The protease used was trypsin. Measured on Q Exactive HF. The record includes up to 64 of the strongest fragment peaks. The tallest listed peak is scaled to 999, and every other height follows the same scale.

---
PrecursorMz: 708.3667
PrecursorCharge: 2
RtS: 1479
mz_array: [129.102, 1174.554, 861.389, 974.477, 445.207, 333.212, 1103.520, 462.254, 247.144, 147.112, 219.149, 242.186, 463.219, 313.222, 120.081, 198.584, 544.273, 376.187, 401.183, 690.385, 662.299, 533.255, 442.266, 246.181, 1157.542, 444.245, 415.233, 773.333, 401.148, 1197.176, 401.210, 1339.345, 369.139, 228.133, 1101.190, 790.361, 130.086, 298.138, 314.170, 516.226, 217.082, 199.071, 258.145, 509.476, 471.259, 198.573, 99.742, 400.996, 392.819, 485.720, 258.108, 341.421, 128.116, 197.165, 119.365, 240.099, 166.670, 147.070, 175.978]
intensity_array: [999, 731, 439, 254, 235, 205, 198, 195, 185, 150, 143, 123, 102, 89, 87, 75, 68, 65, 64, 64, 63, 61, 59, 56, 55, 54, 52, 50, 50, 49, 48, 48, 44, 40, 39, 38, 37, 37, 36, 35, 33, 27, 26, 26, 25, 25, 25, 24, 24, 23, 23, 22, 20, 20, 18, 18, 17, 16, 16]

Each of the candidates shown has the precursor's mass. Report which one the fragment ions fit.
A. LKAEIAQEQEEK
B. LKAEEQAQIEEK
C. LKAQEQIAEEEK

It is A, LKAEIAQEQEEK.

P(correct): 0.90
Explained peaks: 129.102 y1-H2O | 1174.554 y10 | 861.389 y7 | 974.477 y8 | 1103.520 y9 | 147.112 y1 | 242.186 b2 | 313.222 b3 | 662.299 y5 | 533.255 y4 | 442.266 b4 | 773.333 y6-NH3 | 790.361 y6 | 130.086 y1-NH3 | 314.170 int. AEI | 516.226 y4-NH3 | 258.145 y2-H2O | 258.108 int. QE | 240.099 int. QE-H2O